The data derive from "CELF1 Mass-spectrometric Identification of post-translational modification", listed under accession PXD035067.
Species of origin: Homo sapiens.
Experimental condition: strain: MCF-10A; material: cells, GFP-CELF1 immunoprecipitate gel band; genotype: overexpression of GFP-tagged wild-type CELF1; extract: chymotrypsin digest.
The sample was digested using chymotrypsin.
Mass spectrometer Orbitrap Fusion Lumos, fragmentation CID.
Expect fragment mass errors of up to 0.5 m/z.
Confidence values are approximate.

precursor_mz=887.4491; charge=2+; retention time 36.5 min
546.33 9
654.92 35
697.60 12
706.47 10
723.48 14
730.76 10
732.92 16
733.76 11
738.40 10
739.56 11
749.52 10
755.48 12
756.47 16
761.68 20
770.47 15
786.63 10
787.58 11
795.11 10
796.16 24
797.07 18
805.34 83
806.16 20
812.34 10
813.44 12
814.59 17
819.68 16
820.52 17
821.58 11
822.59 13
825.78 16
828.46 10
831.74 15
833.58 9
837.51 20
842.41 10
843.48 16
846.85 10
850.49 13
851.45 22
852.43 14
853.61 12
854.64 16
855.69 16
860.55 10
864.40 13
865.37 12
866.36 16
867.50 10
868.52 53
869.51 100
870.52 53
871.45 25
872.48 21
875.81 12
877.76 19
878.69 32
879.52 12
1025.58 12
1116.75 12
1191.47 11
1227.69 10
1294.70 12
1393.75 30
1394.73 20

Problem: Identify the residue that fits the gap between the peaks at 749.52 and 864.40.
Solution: The residue mass of aspartate (D) is 115.03, which matches the gap of 114.88.

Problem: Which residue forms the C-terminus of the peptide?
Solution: Phenylalanine, written F.

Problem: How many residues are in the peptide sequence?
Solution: The peptide is 17 residues long.

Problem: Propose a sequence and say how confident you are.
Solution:
* TLVRLPDDDPTAVAGSF, probability 99%

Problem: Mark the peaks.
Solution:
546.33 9 ?
654.92 35 ?
697.60 12 ?
706.47 10 ?
723.48 14 ?
730.76 10 ?
732.92 16 ?
733.76 11 ?
738.40 10 ?
739.56 11 ?
749.52 10 y8
755.48 12 ?
756.47 16 ?
761.68 20 ?
770.47 15 ?
786.63 10 ?
787.58 11 ?
795.11 10 ?
796.16 24 ?
797.07 18 ?
805.34 83 b16 2+
806.16 20 ?
812.34 10 ?
813.44 12 ?
814.59 17 ?
819.68 16 ?
820.52 17 ?
821.58 11 ?
822.59 13 ?
825.78 16 ?
828.46 10 ?
831.74 15 ?
833.58 9 ?
837.51 20 ?
842.41 10 ?
843.48 16 ?
846.85 10 ?
850.49 13 ?
851.45 22 ?
852.43 14 ?
853.61 12 ?
854.64 16 ?
855.69 16 ?
860.55 10 ?
864.40 13 y9
865.37 12 ?
866.36 16 ?
867.50 10 ?
868.52 53 ?
869.51 100 ?
870.52 53 ?
871.45 25 ?
872.48 21 ?
875.81 12 ?
877.76 19 ?
878.69 32 precursor-H2O 2+
879.52 12 ?
1025.58 12 b9
1116.75 12 ?
1191.47 11 y12
1227.69 10 ?
1294.70 12 b12
1393.75 30 b13
1394.73 20 b13 iso1

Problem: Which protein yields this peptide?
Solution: Coatomer subunit gamma-2 (COPG2, Q9UBF2), residues 705 to 721.